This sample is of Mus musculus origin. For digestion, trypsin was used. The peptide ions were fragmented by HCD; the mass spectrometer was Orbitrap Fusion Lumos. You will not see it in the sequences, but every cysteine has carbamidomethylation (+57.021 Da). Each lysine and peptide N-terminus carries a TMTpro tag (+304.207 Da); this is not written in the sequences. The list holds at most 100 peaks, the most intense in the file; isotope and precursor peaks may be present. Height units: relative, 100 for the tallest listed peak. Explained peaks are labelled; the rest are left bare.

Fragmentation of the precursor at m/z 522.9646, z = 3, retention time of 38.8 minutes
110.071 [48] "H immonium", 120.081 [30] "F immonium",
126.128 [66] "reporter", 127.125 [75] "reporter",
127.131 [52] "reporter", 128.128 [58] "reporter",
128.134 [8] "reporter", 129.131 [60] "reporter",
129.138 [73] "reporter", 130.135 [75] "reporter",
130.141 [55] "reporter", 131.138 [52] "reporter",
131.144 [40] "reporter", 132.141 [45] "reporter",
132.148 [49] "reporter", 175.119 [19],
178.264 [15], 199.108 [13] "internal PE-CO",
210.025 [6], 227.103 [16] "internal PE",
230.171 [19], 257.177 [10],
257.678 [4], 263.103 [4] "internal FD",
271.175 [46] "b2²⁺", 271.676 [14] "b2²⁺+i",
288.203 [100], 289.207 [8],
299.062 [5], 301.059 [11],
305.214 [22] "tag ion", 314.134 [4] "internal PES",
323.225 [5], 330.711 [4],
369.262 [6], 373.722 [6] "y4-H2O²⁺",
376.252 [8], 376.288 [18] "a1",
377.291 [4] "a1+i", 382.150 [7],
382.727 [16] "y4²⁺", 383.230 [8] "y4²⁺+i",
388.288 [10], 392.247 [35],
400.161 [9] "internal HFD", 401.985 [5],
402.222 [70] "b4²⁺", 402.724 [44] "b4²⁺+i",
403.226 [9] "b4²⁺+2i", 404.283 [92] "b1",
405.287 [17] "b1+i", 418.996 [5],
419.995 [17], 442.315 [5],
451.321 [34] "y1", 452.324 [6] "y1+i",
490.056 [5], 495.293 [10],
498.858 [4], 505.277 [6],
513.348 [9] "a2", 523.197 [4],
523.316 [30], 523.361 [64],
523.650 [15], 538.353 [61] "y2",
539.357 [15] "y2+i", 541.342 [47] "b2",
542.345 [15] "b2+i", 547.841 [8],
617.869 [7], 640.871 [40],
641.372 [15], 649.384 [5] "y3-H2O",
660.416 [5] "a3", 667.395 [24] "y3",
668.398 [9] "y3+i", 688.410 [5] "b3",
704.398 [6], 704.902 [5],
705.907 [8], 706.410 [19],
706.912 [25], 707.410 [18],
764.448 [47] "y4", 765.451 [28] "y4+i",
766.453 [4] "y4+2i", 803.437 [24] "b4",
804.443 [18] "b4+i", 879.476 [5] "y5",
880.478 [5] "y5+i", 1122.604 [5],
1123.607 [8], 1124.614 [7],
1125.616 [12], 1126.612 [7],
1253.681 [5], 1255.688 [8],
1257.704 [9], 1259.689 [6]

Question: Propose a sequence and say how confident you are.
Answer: VHFDPESK
Confidence in the match: very high, 99%

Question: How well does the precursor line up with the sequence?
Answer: Since the calculated m/z is 522.9639, the error works out to +1.3 ppm.